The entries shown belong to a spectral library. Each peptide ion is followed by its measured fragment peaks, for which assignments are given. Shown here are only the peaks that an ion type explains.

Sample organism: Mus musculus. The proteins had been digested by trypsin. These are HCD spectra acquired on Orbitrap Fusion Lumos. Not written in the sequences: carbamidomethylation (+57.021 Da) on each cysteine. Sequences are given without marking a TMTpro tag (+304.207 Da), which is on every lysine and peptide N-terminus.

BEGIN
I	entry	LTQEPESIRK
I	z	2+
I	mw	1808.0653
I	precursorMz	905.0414
Mass  INTENSITY  label
305.214  29  whole tag
390.303  30  a(1)
418.298  54  b(1)
451.320  24  y(1)
517.320  12  y(6)(2+)
519.345  12  b(2)
590.396  9  y(2)-17
607.420  7  y(2)
647.405  16  b(3)
679.885  7  b(9)(2+)
720.507  5  y(3)
748.453  10  a(4)
776.448  40  b(4)
790.512  8  y(4)-17
807.538  32  y(4)
896.033  11  prec-18(2+)
896.531  33  prec-17(2+)
1002.546  6  b(6)
1016.610  21  y(6)-17
1033.633  100  y(6)
1089.582  5  b(7)
1145.652  4  y(7)-17
1162.671  15  y(7)
1273.709  7  y(8)-17
1290.731  16  y(8)
1358.767  6  b(9)
1374.754  9  y(9)-17
1391.782  51  y(9)
END
Conf.: 99%

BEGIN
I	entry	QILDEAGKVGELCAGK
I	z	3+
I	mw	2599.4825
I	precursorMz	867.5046
Mass  INTENSITY  label
305.215  100  whole tag
433.273  73  b(1)
451.320  75  y(1)
508.342  35  y(2)
546.358  39  b(2)
579.377  29  y(3)
659.441  25  b(3)
732.438  26  b(8)(2+)
739.409  36  y(4)
774.469  49  b(4)
781.972  18  b(9)(2+)
782.475  20  b(9)(2+)+i
813.979  11  y(10)(2+)
852.494  27  y(5)
875.008  22  b(11)(2+)
903.512  20  b(5)
931.549  14  b(12)(2+)
974.545  21  b(6)
1038.556  45  y(7)
1137.629  21  y(8)
END
Conf.: 99%